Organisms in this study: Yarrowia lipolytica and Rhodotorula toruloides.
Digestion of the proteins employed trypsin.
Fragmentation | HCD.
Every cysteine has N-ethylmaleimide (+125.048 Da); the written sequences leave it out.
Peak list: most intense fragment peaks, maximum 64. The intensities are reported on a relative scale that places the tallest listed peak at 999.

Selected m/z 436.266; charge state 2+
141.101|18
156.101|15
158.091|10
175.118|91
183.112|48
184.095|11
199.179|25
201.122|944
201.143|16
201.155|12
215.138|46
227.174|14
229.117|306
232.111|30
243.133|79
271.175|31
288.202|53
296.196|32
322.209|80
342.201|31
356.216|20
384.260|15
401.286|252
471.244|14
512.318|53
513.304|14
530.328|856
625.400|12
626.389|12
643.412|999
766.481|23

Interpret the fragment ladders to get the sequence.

The precursor m/z of 436.266 at charge 2+ translates to a neutral mass of 870.517 Da.

y series, C-terminal end first, starting from the mass of water plus a proton (19.018):
y1 175.118: +156.100 = R
y2 288.202: +113.084 = L/I
y3 401.286: +113.084 = L/I
y4 530.328: +129.042 = E
y5 643.412: +113.084 = L/I
What remains between the final y ion and the whole peptide (MH+)? 228.11 = maybe D + L/I, or E + V, or M + P; order not shown

b series, read from the N-terminus, beginning at a proton (1.007):
b2 229.117: +228.110 = maybe D + L/I, or E + V, or M + P; order not shown
b3 342.201: +113.084 = L/I
b4 471.244: +129.043 = E
From the last b ion up to MH+ less water: 382.27 = a gap that this step does not resolve

What the steps support is <gap 228.110>LELLR; they leave the rest open. Each L may be isoleucine.

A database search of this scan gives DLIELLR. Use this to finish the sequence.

228.110: DL, 228.111 by calculation
The peptide's calculated mass is 870.517 Da.

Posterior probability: 98%
Fragment ions:
158.091: y1-NH3
175.118: y1
199.179: internal LI-CO
201.122: a2
215.138: internal IE-CO
227.174: internal LI
229.117: b2
243.133: internal IE
271.175: y2-NH3
288.202: y2
322.209: y5++
342.201: b3
356.216: internal LIE
384.260: y3-NH3
401.286: y3
471.244: b4
512.318: y4-H2O
513.304: y4-NH3
530.328: y4
625.400: y5-H2O
626.389: y5-NH3
643.412: y5